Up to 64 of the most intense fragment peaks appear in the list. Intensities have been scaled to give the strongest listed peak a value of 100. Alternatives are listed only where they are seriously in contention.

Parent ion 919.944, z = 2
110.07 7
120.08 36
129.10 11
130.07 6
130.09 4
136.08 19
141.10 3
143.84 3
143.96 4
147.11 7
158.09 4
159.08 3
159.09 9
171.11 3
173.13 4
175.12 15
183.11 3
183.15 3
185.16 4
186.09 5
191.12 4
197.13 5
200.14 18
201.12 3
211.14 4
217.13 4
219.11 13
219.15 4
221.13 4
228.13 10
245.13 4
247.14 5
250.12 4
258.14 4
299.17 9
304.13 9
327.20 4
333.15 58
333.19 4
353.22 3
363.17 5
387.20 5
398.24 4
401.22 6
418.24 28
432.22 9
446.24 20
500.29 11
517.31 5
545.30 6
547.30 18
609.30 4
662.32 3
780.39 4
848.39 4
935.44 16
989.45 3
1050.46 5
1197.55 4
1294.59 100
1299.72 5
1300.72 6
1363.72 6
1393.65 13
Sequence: FANIVPFDSWDQLMR
Match confidence: 0.90
Chemical formula: C85H123N21O23S
Bonds covered: 11 of 14
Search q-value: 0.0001
Protein: Tumor necrosis factor receptor superfamily member 10A (TNFRSF10A, O00220)
Taxon: Homo sapiens
Observed mass: 1837.873 Da
Stretches of unproven order: F1-A2, Q12-M14
Assignments:
F immonium	120.08
y1-NH3	158.09
W immonium	159.09
y1	175.12
AN internal	186.09
a2	191.12
VP internal	197.13
NI-CO internal	200.14
PF-CO internal	217.13
b2	219.11
NI internal	228.13
PF internal	245.13
ANI internal	299.17
NIV internal	327.20
b3	333.15
ANIV internal	398.24
a4	418.24
b4	446.24
a5	517.31
b5	545.30
y4	547.30
y5	662.32
y6	848.39
y7	935.44
y8	1050.46
y9	1197.55
y10	1294.59
y11	1393.65

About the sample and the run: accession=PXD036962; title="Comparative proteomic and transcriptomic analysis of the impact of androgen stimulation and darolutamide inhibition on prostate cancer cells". Material from Homo sapiens was analysed. Recorded for this sample: strain: VCaP; material: prostate cancer cell line. Cleaved with trypsin. Note that the data were acquired on Q Exactive Plus with HCD fragmentation.